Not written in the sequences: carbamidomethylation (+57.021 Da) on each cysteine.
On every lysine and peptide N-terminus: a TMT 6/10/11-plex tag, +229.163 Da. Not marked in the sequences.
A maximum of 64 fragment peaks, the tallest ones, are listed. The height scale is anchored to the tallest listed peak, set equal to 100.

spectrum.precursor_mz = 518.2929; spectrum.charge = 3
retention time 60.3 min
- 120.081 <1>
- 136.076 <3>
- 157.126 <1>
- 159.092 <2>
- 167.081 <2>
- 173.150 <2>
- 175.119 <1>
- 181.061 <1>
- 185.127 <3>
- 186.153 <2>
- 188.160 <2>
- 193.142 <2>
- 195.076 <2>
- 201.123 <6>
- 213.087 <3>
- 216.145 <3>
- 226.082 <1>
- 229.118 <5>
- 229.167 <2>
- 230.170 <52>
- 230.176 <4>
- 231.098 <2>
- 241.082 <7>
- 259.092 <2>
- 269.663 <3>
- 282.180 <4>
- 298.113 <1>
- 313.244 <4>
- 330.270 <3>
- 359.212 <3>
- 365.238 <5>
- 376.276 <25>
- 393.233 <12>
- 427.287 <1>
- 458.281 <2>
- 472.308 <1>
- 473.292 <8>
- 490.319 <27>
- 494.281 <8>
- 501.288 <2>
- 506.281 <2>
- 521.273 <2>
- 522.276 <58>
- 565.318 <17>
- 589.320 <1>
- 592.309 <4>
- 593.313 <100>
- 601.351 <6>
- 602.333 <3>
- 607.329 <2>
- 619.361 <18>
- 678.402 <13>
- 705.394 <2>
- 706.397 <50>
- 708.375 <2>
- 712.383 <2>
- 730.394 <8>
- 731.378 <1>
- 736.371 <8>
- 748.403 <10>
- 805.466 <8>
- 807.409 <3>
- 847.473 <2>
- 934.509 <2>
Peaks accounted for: {"376.276": "y(1) +K", "490.319": "y(2) +N", "619.361": "y(3) +E", "748.403": "y(4) +E", "847.473": "y(5) +V", "393.233": "b(1) +Y", "522.276": "b(2) +E", "593.313": "b(3) +A", "706.397": "b(4) +I", "805.466": "b(5) +V", "934.509": "b(6) +E", "472.308": "y(2)-H2O", "473.292": "y(2)-NH3", "601.351": "y(3)-H2O", "602.333": "y(3)-NH3", "730.394": "y(4)-H2O", "731.378": "y(4)-NH3", "365.238": "a(1)", "494.281": "a(2)", "565.318": "a(3)", "678.402": "a(4)", "185.127": "internal AI", "201.123": "internal VE-CO", "229.118": "internal VE", "231.098": "internal EE-CO", "241.082": "internal EE-H2O", "259.092": "internal EE", "136.076": "Y immonium", "230.170": "intact tag"}
Candidate sequences:
#1 YEAIVEENK	99%
Elemental formula: C64[13C]8H115N13[15N]2O22 | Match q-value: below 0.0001 | Species: Homo sapiens | Residues whose order the peaks leave open: none

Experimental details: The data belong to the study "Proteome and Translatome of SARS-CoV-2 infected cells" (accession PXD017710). Sample: Homo sapiens. Experimental condition: run type: fraction series; material: cells; fraction: 2. The protein sample was treated with trypsin for digestion. Run on Q Exactive HF, fragmented with HCD.